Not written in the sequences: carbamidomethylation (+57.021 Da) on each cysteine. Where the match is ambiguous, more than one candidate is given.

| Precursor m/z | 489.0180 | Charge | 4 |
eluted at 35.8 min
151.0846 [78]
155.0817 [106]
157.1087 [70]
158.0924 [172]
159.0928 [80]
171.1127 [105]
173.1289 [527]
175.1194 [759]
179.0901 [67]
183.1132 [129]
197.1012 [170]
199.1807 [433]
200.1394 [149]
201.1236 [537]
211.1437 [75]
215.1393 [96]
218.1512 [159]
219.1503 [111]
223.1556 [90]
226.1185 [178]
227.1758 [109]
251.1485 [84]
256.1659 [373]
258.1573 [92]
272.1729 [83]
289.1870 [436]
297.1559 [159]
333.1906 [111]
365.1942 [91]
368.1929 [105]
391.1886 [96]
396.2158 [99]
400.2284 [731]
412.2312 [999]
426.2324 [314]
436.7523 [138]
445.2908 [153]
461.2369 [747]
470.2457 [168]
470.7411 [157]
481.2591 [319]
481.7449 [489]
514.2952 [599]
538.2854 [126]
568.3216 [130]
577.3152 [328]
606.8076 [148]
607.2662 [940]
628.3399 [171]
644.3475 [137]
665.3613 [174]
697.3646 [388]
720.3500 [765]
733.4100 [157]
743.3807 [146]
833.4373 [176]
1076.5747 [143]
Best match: RTPGVGEHQLHINPQAAK
Estimated probability: 0.50
Other candidates: RTPGVGEHQIHINPQAAK (confidence 0.50)
Mass alone cannot separate the I and L versions.
Matched peaks for the first candidate:
ion	m/z
y2+	218.1512
y3+	289.1870
y5+	514.2952
y6+	628.3399
b2+	258.1573
b4+	412.2312
b6+	568.3216
b7+	697.3646
b9++	481.7449
b10++	538.2854
b11++	606.8076
y2-H2O+	200.1394
y2-NH3+	201.1236
internal-PQA	297.1559
internal-HIN	365.1942
internal-PQAA	368.1929

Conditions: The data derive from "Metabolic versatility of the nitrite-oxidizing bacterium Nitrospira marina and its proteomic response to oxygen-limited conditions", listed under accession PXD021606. Organism: Nitrospira marina Nb-295. Recorded for this sample: strain: Nb-295; material: cells. The protease used was trypsin. Measured on Q Exactive.